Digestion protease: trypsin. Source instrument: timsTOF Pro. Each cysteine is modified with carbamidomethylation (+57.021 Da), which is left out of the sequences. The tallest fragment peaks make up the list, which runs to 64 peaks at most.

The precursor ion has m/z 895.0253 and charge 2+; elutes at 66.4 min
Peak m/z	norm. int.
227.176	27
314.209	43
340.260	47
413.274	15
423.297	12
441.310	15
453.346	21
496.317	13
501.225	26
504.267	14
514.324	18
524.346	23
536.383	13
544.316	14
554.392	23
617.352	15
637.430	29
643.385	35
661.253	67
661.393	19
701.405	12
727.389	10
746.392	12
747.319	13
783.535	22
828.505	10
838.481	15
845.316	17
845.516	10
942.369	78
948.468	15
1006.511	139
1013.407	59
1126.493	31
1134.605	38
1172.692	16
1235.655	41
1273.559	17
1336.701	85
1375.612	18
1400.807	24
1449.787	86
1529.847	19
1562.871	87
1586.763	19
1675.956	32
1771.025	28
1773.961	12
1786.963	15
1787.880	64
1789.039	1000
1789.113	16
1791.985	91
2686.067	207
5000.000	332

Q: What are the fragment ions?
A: 227.18 b2 | 340.26 b3 | 441.31 int(LIIT) | 453.35 b4 | 504.27 y4 | 536.38 b5-H2O | 554.39 b5 | 617.35 y5 | 637.43 b6-H2O | 746.39 y6 | 747.32 int(PYEIDE) | 783.54 b7 | 838.48 y14++ | 1006.51 y8 | 1134.61 y9 | 1172.69 b10 | 1235.66 y10 | 1336.70 y11 | 1400.81 b12 | 1449.79 y12 | 1529.85 b13 | 1562.87 y13 | 1675.96 y14 | 1789.04 parent

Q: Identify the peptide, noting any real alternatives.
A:
* LLIITTKPYEIDEIK (confidence 99%)